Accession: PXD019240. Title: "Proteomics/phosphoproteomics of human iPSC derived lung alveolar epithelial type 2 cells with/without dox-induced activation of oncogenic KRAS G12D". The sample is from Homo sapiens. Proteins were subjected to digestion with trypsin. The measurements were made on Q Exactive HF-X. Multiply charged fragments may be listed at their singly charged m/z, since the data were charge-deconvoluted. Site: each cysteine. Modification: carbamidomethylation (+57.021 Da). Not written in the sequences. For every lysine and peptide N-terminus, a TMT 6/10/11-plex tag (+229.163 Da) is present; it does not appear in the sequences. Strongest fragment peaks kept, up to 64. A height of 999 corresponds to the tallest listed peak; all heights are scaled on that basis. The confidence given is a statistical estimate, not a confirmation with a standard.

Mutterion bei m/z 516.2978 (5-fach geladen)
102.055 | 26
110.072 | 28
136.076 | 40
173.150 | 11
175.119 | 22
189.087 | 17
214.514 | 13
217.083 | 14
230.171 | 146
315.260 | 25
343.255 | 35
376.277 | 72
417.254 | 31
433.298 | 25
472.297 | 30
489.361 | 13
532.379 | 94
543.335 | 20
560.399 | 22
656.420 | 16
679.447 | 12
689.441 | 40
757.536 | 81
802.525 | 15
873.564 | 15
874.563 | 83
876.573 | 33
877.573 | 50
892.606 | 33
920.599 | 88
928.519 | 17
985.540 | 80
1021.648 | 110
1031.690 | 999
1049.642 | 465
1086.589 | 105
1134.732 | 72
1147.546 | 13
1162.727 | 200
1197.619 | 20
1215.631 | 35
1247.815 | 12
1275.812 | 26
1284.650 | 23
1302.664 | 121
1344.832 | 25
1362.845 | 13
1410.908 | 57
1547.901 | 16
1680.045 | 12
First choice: GLKYELISETGGSHDKR [0.99]
Mods: only the fixed ones | Molecular formula: C105[13C]12H192N27[15N]3O34 | Monoisotopic mass: 2576.4531 Da | Error: -0.2 ppm | Matched intensity: 54% | Bond coverage: 11 of 16
Interpreted peaks: immonium E = 102.055 | immonium H = 110.072 | immonium Y = 136.076 | y1+ = 175.119 | internal-SE-CO = 189.087 | internal-SE = 217.083 | whole tag = 230.171 | y2+ = 532.379 | b3+ = 757.536 | a4+ = 892.606 | b4+ = 920.599 | y6+ = 928.519 | y7+ = 985.540 | a5+ = 1021.648 | b5+ = 1049.642 | y8+ = 1086.589 | a6+ = 1134.732 | b6+ = 1162.727 | y9-H2O+ = 1197.619 | y9+ = 1215.631 | a7+ = 1247.815 | b7+ = 1275.812 | y10-H2O+ = 1284.650 | y10+ = 1302.664 | b8-H2O+ = 1344.832 | b8+ = 1362.845